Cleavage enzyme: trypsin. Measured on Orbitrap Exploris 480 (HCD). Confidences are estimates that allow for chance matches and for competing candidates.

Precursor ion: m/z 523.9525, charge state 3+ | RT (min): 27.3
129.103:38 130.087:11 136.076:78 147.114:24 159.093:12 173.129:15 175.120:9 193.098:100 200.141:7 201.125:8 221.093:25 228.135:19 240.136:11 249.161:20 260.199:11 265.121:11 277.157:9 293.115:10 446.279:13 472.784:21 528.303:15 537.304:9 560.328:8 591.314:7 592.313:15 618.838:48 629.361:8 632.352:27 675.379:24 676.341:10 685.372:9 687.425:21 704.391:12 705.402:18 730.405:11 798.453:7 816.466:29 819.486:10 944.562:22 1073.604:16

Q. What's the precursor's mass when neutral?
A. Mass (neutral) 1568.836 Da, computed as (m/z − 1.00728) × 3.

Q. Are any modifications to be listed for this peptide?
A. No modifications to list.

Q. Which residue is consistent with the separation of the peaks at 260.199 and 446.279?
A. Difference 186.080, in line with tryptophan (W) (residue mass 186.079).

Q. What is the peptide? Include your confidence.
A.
* GYIYEKEGALWLK (99%)

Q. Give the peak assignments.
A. [(147.114, "y1"), (260.199, "y2"), (446.279, "y3"), (687.425, "y6"), (816.466, "y7"), (944.562, "y8"), (472.784, "y8++"), (1073.604, "y9"), (537.304, "y9++"), (618.838, "y10++"), (675.379, "y11++"), (221.093, "b2"), (129.103, "y1-H2O"), (130.087, "y1-NH3"), (798.453, "y7-H2O"), (528.303, "y9-H2O++"), (193.098, "a2"), (249.161, "internal YI-CO"), (265.121, "internal YE-CO"), (277.157, "internal YI"), (293.115, "internal YE"), (136.076, "immonium Y"), (159.093, "immonium W")]

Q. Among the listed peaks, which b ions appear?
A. b2.

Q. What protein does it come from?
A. Arginine--tRNA ligase (argS, A0A8S0W6D8), residues 286 to 298.